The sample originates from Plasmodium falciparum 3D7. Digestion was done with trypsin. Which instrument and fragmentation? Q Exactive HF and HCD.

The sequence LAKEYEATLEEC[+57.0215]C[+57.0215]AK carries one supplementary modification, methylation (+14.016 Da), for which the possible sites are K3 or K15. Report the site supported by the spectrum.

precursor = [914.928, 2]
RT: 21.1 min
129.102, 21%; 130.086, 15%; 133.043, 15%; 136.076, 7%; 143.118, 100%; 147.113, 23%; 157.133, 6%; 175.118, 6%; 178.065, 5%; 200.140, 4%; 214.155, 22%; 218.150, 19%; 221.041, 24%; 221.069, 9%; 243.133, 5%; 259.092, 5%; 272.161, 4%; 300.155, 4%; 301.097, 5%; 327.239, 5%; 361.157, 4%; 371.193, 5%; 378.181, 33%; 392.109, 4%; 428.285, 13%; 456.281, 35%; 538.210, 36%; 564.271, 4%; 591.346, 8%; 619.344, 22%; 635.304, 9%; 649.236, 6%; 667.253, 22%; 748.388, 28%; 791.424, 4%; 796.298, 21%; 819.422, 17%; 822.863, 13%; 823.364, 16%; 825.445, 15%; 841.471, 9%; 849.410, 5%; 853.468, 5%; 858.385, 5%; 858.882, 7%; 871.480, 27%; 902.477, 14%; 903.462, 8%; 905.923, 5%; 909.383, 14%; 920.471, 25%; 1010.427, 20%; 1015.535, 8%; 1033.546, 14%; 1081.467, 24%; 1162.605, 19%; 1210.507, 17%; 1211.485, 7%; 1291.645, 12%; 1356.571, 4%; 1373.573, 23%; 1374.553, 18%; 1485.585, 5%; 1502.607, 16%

The ions y(3) at 378.181, b(4) at 456.281 and y(4) at 538.210 fit K3 and not K15. The position is K3, as in LAK[+14.0157]EYEATLEEC[+57.0215]C[+57.0215]AK.

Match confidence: 90%
Labelled peaks: 538.210: y(4), 456.281: b(4), 378.181: y(3), 748.388: b(6), 920.471: b(8), 1081.467: y(9), 147.113: y(1), 1373.573: y(11), 667.253: y(5), 619.344: b(5), 214.155: int. AK[+14.0157], 129.102: y(1)-H2O, 796.298: y(6), 1010.427: y(8), 218.150: y(2), 1162.605: b(10), 1210.507: y(10), 819.422: b(7), 1502.607: y(12), 823.364: y(13)(2+) isotope, 133.043: imm. C(cam), 130.086: y(1)-NH3, 909.383: y(7), 1033.546: b(9), 822.863: y(13)(2+), 428.285: a(4), 1291.645: b(11), 591.346: a(5), 1015.535: b(9)-H2O, 136.076: imm. Y, 858.882: y(14)(2+) isotope, 157.133: a(2), 649.236: y(5)-H2O, 243.133: int. LE, 858.385: y(14)(2+), 259.092: int. EE, 327.239: b(3), 1485.585: y(12)-NH3, 905.923: parent-H2O(2+), 564.271: int. K[+14.0157]EYE, 361.157: y(3)-NH3, 272.161: int. K[+14.0157]E, 200.140: y(2)-H2O, 791.424: a(7)